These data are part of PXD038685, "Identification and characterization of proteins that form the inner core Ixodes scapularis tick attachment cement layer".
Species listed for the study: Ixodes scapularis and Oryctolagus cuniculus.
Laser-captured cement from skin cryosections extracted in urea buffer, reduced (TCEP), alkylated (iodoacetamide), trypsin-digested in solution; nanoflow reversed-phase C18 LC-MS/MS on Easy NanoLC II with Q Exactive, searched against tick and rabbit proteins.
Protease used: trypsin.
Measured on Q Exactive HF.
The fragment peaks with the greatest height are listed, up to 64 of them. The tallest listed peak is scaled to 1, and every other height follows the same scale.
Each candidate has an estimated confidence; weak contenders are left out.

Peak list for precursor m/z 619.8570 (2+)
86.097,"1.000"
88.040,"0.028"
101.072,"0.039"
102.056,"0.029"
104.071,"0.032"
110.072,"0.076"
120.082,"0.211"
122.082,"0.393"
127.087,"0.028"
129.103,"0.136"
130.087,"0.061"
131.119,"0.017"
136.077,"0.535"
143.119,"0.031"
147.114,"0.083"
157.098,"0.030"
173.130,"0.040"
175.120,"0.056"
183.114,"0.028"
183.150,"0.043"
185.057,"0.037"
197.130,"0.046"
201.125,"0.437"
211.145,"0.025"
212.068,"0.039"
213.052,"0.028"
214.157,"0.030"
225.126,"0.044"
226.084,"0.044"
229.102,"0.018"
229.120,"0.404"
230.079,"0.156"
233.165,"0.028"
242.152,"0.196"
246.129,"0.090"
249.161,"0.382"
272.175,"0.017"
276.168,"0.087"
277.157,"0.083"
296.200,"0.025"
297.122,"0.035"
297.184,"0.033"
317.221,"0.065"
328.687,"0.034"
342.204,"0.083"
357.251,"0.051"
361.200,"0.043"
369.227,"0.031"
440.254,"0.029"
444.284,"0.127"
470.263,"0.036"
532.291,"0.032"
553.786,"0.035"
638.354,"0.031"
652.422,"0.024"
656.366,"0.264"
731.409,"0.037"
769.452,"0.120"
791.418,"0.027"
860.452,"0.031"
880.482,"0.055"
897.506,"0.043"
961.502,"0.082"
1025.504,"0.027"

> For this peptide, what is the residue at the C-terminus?
Residue: lysine (K).

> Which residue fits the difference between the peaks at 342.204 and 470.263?
The residue mass of glutamine (Q) is 128.059, which matches the gap of 128.059.

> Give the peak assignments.
- immonium L/I, 86.10
- a1, 88.04
- immonium Q, 101.07
- y1-H2O, 129.10
- y1-NH3, 130.09
- y1, 147.11
- internal LP-CO, 183.15
- a2, 201.13
- internal LP, 211.15
- internal IQ-CO, 214.16
- b2, 229.12
- internal IQ, 242.15
- y6(2+), 328.69
- b3, 342.20
- y3, 357.25
- y8-H2O(2+), 440.25
- y4, 444.28
- b4, 470.26
- y6-H2O, 638.35
- y6, 656.37
- y7, 769.45
- y8-NH3, 880.48
- y8, 897.51
- b9-H2O, 961.50

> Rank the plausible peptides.
DLIQLPDSPLK (99%)

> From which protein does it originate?
Ubiquitin carboxyl-terminal hydrolase (A0A4D5RE01, Ixodes scapularis), residues 110 to 120 (other genes whose proteins hold it: 1).

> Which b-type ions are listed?
b2, b3 and b4.

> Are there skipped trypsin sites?
Missed cleavages: none.